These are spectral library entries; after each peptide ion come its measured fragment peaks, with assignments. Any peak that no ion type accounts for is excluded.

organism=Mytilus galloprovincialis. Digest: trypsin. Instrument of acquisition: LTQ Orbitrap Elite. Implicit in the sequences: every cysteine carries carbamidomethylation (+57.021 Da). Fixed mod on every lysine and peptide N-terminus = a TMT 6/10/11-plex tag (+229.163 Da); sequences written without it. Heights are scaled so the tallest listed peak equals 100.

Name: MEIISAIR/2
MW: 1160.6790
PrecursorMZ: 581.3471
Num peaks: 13
158.092 7 y1-NH3
175.119 39 y1
230.170 100 tag ion
333.214 5 a1
361.210 7 b1
462.259 5 a2
490.253 16 b2
603.337 36 b3
716.421 20 b4
785.441 16 b5-H2O
801.481 14 y7
803.453 31 b5
874.486 14 b6
How sure: near certain, 99%

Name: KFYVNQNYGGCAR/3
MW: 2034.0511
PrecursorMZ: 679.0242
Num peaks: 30
133.043 14 Imm-C(cam)
136.076 42 Imm-Y
158.092 12 y1-NH3
175.119 48 y1
229.130 16 y2-NH3
230.170 82 tag ion
463.207 11 y4
498.818 16 b4++
503.202 14 y5-NH3
520.230 65 y5
559.434 10 a1
587.429 19 b1
668.373 11 b7-NH3++
683.294 59 y6
706.502 31 a2
734.496 69 b2
780.307 22 y7-NH3
797.334 74 y7
869.563 94 a3
897.561 100 b3
908.369 24 y8-NH3
925.395 45 y8
968.633 28 a4
996.624 17 b4
1022.403 19 y9-NH3
1039.438 70 y9
1110.662 89 b5
1138.506 44 y10
1352.768 26 b7
1448.630 45 y12
How sure: near certain, 99%

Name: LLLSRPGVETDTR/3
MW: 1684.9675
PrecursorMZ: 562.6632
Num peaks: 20
112.086 9 Imm-R-NH3
175.119 22 y1
230.170 63 tag ion
259.139 7 y2-NH3
276.166 100 y2
315.258 10 a1
343.254 17 b1
383.192 4 int(PGVE)
428.341 4 a2
456.337 23 b2
492.239 4 y4
569.420 15 b3
656.450 12 b4
705.906 4 b11++
777.372 17 y7
795.527 13 b5-NH3
874.426 33 y8
949.599 8 b7-NH3
1100.533 6 y10-NH3
1213.612 6 y11-NH3
How sure: near certain, 99%

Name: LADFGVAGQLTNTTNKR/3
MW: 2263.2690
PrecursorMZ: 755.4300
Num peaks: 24
101.071 6 Imm-Q
120.081 18 Imm-F
175.119 24 y1
230.170 100 tag ion
315.260 20 a1
343.254 24 b1
414.294 12 b2
529.318 36 b3
676.384 10 b4
730.447 7 y4-NH3
733.409 60 b5
804.481 8 a6
832.479 33 b6
903.512 15 b7
945.531 10 y6-NH3
960.540 8 b8
962.554 7 y6
1046.579 18 y7-NH3
1063.608 25 y7
1088.597 18 b9
1159.659 8 y8-NH3
1176.685 17 y8
1361.762 28 y10
1432.805 56 y11
How sure: near certain, 99%